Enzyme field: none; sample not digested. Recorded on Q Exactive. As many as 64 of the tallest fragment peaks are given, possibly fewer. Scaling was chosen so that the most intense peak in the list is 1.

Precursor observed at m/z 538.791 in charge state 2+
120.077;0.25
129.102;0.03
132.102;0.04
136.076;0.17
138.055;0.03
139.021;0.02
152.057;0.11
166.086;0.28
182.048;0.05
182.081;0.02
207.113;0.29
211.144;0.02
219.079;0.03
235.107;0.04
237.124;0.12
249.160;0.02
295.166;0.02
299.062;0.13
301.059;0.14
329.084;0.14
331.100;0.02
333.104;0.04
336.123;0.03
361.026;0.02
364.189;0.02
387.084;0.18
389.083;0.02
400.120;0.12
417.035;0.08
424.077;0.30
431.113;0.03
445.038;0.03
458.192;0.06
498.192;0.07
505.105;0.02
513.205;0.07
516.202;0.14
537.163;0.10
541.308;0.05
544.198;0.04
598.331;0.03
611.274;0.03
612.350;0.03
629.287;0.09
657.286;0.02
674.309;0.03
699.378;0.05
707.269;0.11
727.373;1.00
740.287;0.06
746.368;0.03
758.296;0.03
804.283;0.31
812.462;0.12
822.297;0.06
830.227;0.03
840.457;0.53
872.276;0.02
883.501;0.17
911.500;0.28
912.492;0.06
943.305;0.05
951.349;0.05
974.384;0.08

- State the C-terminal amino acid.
  Phenylalanine (F)

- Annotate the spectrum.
  166.086 is y1 +F | 237.124 is y2 +A | 541.308 is b5 | 598.331 is b6 +G | 727.373 is b7 +E | 364.189 is b7^2 | 840.457 is b8 +I | 911.500 is b9 +A | 699.378 is a7 | 812.462 is a8 | 883.501 is a9

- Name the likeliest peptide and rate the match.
  DARVVGEIAF - confident

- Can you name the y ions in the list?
  y1 and y2.